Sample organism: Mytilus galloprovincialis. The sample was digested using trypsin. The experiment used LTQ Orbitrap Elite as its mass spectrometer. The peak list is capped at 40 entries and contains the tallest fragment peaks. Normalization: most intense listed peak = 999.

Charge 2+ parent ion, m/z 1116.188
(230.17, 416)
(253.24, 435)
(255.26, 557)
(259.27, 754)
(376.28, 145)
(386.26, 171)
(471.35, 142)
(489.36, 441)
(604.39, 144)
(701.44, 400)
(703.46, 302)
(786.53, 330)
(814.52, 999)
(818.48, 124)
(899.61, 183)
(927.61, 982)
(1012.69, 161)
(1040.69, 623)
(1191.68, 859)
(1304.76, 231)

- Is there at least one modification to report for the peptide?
  Yes, it is modified: a TMT 6/10/11-plex tag on K2 and a TMT 6/10/11-plex tag on K15.

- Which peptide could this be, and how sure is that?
  #1 IK[TMT6plex]ETLILPYLDVDLK[TMT6plex], 99%

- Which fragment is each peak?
  y1 at 376.28 | y2 at 489.36 | y3 at 604.39 | y4 at 703.46 | y5 at 818.48 | y8 at 1191.68 | y9 at 1304.76 | b2 at 471.35 | b4 at 701.44 | b5 at 814.52 | b6 at 927.61 | b7 at 1040.69 | a5 at 786.53 | a6 at 899.61 | a7 at 1012.69 | cleaved tag at 230.17

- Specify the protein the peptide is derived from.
  Isocitrate dehydrogenase [NADP] (I1VYX6), residues 64 to 78 (other genes whose proteins hold it: 3).

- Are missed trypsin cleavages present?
  1, on the C-terminal side of K2.

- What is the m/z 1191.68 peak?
  The annotation at m/z 1191.68 is y8, which stands for the last 8 residues (PYLDVDLK), charge 1+.